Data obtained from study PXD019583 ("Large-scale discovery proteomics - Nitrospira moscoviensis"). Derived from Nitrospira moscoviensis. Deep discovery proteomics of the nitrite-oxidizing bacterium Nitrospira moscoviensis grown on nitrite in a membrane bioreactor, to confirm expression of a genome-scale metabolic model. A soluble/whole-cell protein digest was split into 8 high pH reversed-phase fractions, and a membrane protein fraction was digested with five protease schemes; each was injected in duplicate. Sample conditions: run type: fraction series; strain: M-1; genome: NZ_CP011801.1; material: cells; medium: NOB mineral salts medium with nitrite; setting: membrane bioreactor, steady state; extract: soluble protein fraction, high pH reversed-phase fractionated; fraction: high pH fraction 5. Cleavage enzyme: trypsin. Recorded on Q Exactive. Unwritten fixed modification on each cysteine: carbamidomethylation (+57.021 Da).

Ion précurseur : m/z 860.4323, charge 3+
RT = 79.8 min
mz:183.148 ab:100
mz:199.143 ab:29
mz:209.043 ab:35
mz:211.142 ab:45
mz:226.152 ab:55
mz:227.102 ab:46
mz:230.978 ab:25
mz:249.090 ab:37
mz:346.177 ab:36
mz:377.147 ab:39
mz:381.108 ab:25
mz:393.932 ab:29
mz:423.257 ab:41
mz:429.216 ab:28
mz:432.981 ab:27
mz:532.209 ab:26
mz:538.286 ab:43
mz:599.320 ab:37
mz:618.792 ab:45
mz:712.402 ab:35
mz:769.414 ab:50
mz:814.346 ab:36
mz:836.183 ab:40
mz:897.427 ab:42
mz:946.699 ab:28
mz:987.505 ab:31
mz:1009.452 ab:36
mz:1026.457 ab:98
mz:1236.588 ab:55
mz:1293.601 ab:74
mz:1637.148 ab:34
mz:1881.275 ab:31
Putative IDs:
1. VVM[+15.9949]TQPKPEFLGPIEETEDLYK (prob. 0.90)
Molecular formula: C117H183N25O38S
Monoisotopic mass: 2578.2877 Da
Backbone bonds with an ion: 8 of 21
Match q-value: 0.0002
Protein's organism: Nitrospira moscoviensis
Precursor neutral mass: 2578.275 Da
Residues the ladder does not order: T4-L11, P13-I14, E16-E18, L20-K22
Labelled peaks: 423.257 [y3]; 538.286 [y4]; 897.427 [y7]; 1026.457 [y8]; 1236.588 [y10]; 618.792 [y10++]; 1293.601 [y11]; 199.143 [b2]; 346.177 [b3]; 429.216 [b4-H2O]; 377.147 [int(M[+15.9949]TQ)]; 712.402 [int(PKPEFL)]